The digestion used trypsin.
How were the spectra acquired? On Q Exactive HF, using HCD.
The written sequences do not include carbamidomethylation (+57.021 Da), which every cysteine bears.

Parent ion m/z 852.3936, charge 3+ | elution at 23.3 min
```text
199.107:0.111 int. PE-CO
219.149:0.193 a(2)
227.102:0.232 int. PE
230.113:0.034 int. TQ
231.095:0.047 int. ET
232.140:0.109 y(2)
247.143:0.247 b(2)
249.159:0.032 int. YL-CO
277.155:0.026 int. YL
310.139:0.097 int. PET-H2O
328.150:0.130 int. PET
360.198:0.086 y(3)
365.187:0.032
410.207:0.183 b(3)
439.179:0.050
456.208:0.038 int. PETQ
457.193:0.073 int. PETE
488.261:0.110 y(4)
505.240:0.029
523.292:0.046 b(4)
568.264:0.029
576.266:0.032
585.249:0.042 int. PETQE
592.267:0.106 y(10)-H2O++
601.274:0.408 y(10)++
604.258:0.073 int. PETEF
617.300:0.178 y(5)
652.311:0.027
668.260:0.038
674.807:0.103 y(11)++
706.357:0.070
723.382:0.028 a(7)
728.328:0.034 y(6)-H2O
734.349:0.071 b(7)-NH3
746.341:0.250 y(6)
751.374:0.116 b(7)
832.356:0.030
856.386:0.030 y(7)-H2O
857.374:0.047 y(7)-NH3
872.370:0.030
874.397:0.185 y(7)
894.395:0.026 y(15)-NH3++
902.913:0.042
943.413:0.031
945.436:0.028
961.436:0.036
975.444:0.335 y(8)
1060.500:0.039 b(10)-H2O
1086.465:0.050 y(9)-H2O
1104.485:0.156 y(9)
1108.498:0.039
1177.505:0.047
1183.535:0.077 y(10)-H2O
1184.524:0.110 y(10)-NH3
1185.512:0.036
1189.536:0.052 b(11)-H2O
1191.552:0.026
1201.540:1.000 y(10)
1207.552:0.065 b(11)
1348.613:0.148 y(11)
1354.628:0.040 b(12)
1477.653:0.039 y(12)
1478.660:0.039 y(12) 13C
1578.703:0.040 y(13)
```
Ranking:
#1 VFYLGGNPETEFPETQEEQQGR (confidence 0.99)
PTMs: none
Precursor mass error: -0.9 ppm
Backbone bonds with an ion: 16 of 21
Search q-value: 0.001
Measured neutral mass: 2554.159 Da